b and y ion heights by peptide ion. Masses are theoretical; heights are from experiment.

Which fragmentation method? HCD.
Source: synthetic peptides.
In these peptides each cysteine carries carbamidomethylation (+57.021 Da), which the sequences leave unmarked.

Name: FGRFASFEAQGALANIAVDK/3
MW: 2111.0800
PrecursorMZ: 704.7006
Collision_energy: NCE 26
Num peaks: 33
147.113 17 y1
262.140 19 y2
361.208 17 y3
407.206 6 b7²⁺
422.250 7 y8²⁺
432.245 25 y4
471.727 40 b8²⁺
507.246 33 b9²⁺
545.329 9 y5
550.309 12 y11²⁺
571.275 21 b10²⁺
579.304 14 b5
599.786 45 b11²⁺
635.304 31 b12²⁺
650.349 3 y13²⁺
659.372 36 y6
666.336 15 b6
691.846 8 b13²⁺
727.365 3 b14²⁺
730.409 88 y7
784.386 5 b15²⁺
813.404 23 b7
840.928 8 b16²⁺
843.493 65 y8
914.531 26 y9
925.981 4 b18²⁺
942.447 50 b8
971.552 100 y10
1013.484 37 b9
1099.611 14 y11
1141.542 11 b10
1170.648 7 y12
1269.601 9 b12

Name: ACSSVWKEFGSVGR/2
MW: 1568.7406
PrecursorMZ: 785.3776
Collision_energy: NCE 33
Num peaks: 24
175.119 17 y1
232.075 31 b2
232.140 5 y2
319.107 12 b3
331.209 4 y3
406.139 5 b4
418.241 4 y4
440.238 4 y8²⁺
475.262 19 y5
505.208 6 b5
533.277 9 y9²⁺
582.812 3 y10²⁺
622.331 41 y6
669.844 13 y12²⁺
691.287 7 b6
749.859 11 y13²⁺
751.373 60 y7
879.468 62 y8
948.424 6 b8
1065.548 100 y9
1095.493 2 b9
1164.616 17 y10
1251.648 15 y11
1338.680 26 y12

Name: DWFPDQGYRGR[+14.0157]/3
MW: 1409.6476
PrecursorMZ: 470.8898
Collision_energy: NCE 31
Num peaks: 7
189.135 10 y1
246.156 5 y2
302.114 20 b2
375.704 51 y6²⁺
433.217 9 y7²⁺
481.744 100 y8²⁺
555.278 75 y9²⁺

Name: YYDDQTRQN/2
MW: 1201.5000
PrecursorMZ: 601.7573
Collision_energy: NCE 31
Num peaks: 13
133.061 4 y1
261.119 2 y2
327.134 12 b2
417.220 7 y3
442.161 4 b3
518.268 17 y4
557.188 3 b4
646.327 20 y5
761.354 28 y6
876.381 100 y7
942.395 3 b7
1039.444 30 y8
1070.454 3 b8

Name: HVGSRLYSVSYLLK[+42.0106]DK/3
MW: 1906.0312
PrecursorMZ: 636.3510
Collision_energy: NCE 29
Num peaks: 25
147.113 8 y1
237.135 26 b2
262.140 11 y2
407.222 1 b7²⁺
432.245 11 y3
450.738 6 b8²⁺
500.272 6 b9²⁺
543.788 12 b10²⁺
545.329 10 y4
625.320 10 b11²⁺
658.413 5 y5
681.862 16 b12²⁺
738.404 6 b13²⁺
807.448 1 y13²⁺
821.477 4 y6
823.457 3 b14²⁺
835.959 100 y14²⁺
880.970 4 b15²⁺
885.493 49 y15²⁺
908.509 9 y7
999.537 3 b9
1086.569 3 b10
1094.609 1 y9
1249.632 3 b11
1257.672 1 y10